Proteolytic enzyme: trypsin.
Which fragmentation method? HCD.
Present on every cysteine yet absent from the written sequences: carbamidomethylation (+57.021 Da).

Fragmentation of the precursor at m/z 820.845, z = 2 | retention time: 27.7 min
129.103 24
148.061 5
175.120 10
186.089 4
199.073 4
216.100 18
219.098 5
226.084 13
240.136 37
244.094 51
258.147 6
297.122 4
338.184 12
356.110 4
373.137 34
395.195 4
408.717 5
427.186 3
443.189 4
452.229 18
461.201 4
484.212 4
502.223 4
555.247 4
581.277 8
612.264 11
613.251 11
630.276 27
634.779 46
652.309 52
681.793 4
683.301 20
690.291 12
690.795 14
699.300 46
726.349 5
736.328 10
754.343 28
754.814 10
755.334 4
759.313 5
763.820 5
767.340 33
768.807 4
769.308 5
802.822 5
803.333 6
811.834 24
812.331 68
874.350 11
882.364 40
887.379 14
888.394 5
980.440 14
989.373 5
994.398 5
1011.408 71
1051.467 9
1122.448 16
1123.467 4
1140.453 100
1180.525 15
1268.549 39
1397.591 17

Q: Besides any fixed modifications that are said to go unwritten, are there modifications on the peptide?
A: No.

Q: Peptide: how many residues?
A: Residues: 13.

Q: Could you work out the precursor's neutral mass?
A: That works out to 1639.675 Da: (m/z − 1.00728) × 2.

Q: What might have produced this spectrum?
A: NEEKEEDDAENYR (99%)

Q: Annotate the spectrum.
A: 175.120 y1; 338.184 y2; 452.229 y3; 581.277 y4; 652.309 y5; 767.340 y6; 882.364 y7; 1011.408 y8; 1140.453 y9; 1268.549 y10; 634.779 y10^2; 1397.591 y11; 699.300 y11^2; 763.820 y12^2; 244.094 b2; 373.137 b3; 630.276 b5; 759.313 b6; 874.350 b7; 989.373 b8; 1122.448 y9-H2O; 690.291 y11-H2O^2; 754.814 y12-H2O^2; 226.084 b2-H2O; 356.110 b3-NH3; 484.212 b4-NH3; 612.264 b5-H2O; 613.251 b5-NH3; 216.100 a2; 811.834 parent-H2O^2; 812.331 parent-NH3^2; 240.136 int(EK-H2O); 258.147 int(EK); 690.795 y11-H2O^2 iso1

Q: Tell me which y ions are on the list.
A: y1, y2, y3, y4, y5, y6, y7, y8, y9, y10, y11 and y12.

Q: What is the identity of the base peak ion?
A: The identity of the m/z 1140.453 peak is y9: the last 9 residues (EEDDAENYR), charge 1+.